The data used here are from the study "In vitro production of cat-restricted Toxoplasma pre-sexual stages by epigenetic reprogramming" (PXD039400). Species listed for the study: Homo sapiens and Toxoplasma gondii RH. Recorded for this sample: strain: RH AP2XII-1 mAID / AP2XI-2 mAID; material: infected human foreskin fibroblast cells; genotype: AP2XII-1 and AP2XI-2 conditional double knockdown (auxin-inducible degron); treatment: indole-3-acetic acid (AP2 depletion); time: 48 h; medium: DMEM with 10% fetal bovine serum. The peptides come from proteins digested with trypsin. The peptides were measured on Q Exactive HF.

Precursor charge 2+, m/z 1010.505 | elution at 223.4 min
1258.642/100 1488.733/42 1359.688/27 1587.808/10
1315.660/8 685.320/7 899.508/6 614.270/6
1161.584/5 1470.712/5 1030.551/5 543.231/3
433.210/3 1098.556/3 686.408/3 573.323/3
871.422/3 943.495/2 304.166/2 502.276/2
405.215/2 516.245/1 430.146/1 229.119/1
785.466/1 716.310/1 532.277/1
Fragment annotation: 502.276: y6, 785.466: y9, 899.508: y10, 1030.551: y11, 1161.584: y12, 1258.642: y13, 1359.688: y14, 1488.733: y15, 1587.808: y16, 304.166: b3, 433.210: b4, 532.277: b5, 1470.712: y15-H2O, 405.215: a4, 229.119: int VE
Sequence: GFVEVETPMMNVIAGGAAAR [99%]
Backbone bonds with an ion: 10 of 19
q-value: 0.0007
From protein: Lysine--tRNA ligase (BN1205_043580, B9Q018)
Position in protein: 321-340
Order not shown by the fragments: G1-V3, V12-A14, G15-R20